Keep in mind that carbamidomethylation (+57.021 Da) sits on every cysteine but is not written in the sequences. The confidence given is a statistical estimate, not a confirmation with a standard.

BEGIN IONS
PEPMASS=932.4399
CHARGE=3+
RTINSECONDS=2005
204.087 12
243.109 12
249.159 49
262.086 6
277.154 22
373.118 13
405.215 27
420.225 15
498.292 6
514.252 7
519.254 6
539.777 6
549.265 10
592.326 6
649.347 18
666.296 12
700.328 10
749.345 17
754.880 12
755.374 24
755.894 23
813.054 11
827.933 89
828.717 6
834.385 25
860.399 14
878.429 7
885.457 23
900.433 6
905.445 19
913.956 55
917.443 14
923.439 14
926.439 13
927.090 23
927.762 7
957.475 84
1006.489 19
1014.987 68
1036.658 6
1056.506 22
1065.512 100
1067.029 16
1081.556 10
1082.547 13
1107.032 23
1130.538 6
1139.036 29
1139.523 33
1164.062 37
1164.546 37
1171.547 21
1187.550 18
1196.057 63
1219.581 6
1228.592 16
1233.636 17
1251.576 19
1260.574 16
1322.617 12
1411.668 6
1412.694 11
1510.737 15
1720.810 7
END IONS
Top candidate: YLQNM[+15.9949]TDSGDGSNVNSTPRPVNSAVR - 0.99
Molecular formula: C113H183N37O44S
Precursor mass error: +1.4 ppm
Backbone bonds with an ion: 13 of 25
What each peak is:
m/z 243.11: int QN
m/z 249.16: a2
m/z 262.09: int NM[+15.9949]
m/z 277.15: b2
m/z 405.22: b3
m/z 498.29: y9^2+
m/z 519.25: b4
m/z 592.33: y11^2+
m/z 649.35: y12^2+
m/z 666.30: b5
m/z 755.89: y14^2+
m/z 827.93: y16^2+
m/z 885.46: y17^2+
m/z 905.45: y18-NH3^2+
m/z 913.96: y18^2+
m/z 926.44: parent-H2O^3+
m/z 957.48: y19^2+
m/z 1006.49: y20-NH3^2+
m/z 1014.99: y20^2+
m/z 1056.51: y21-H2O^2+
m/z 1065.51: y21^2+
m/z 1107.03: y22-CH4SO^2+
m/z 1130.54: y22-NH3^2+
m/z 1139.04: y22^2+
m/z 1187.55: y23-NH3^2+
m/z 1196.06: y23^2+
m/z 1251.58: y24-NH3^2+

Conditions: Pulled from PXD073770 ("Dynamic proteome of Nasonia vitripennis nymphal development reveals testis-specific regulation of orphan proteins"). The specimen is from Nasonia vitripennis. The proteins underwent trypsin digestion. Data were collected on Q Exactive HF.